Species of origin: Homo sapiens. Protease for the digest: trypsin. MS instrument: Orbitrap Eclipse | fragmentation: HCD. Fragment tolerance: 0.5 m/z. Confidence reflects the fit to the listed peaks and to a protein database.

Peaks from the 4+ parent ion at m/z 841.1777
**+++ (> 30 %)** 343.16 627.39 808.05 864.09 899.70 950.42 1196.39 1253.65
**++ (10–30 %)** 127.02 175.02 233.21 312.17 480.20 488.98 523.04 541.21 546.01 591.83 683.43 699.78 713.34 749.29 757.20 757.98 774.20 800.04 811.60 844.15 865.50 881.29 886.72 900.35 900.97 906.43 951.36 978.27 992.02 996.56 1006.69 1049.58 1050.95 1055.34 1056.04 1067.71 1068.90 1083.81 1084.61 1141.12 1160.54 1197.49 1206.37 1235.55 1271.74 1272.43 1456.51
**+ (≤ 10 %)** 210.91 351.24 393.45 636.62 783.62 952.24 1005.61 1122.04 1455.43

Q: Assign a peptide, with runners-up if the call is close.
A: GTGGGPGGPEGGDAEGPITALTFLYLPRPPADPAR
Conf.: 99%
Runners-up: n/a

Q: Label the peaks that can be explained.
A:
y_1: 175.02
b_5-H2O: 312.17
y_3: 343.16
y_9++: 488.98
b_8: 541.21
y_12++: 683.43
b_10-H2O: 749.29
y_13++: 757.20
y_15++: 864.09
b_12: 881.29
y_16++: 899.70
y_17++: 950.42
b_13: 996.56
y_18++: 1006.69
b_14-H2O or y_32+++: 1049.58
y_19++: 1055.34
y_20++: 1083.81
b_15: 1196.39
b_15 13C: 1197.49
b_16-H2O or y_11-NH3: 1235.55
b_16: 1253.65

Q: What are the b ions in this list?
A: b8, b12, b13, b15 and b16.

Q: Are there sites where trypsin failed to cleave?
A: None.